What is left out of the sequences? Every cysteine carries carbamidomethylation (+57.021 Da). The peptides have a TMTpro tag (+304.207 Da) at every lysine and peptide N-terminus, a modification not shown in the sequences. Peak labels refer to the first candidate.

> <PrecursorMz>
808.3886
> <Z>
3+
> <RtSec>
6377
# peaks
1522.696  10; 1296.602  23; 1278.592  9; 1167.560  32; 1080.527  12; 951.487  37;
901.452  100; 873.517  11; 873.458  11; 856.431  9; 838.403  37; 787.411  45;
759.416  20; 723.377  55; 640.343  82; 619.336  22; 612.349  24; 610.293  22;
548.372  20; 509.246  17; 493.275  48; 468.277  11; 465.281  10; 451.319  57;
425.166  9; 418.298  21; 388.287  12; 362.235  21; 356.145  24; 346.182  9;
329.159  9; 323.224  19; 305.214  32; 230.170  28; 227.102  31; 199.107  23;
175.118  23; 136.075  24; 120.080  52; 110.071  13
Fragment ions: 175.118 (y1 +R), 346.182 (y3 +GN), 509.246 (y4 +Y), 610.293 (y5 +T), 723.377 (y6 +L), 838.403 (y7 +D), 951.487 (y8 +L), 1080.527 (y9 +E), 1167.560 (y10 +S), 1296.602 (y11 +E), 1522.696 (y13 +PE), 362.235 (b1 +G), 493.275 (b2 +M), 640.343 (b3 +F), 787.411 (b4 +F), 901.452 (b5 +N), 329.159 (y3-NH3), 1278.592 (y11-H2O), 465.281 (a2), 612.349 (a3), 759.416 (a4), 873.458 (a5), 199.107 (int(PE-CO)), 227.102 (int(PE)), 356.145 (int(PEE)), 120.080 (Imm-F), 136.075 (Imm-Y), 305.214 (cleaved tag)
Top candidate: GMFFNPEESELDLTYGNR - confident, 99%
Mods: only the fixed ones
Calculated mass: 2422.1436 Da
Error: +0.2 ppm
Bonds covered: 15 of 17
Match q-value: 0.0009
Organism: Mus musculus
Precursor neutral mass: 2422.144 Da
Cleavage: one end was not made by the enzyme
Order not fixed by the main ion series: P6-E7, G16-N17

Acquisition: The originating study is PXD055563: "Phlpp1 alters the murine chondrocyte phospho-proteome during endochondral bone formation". The sample was sourced from Mus musculus. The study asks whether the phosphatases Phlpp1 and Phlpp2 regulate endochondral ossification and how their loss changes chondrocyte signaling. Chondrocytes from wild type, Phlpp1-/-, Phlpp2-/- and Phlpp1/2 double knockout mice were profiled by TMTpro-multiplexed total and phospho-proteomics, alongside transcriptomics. Recorded for this sample: material: chondrocytes; extract: total protein (unenriched); fraction: 01. Proteins were digested with trypsin. Acquisition was done on Orbitrap Fusion Lumos.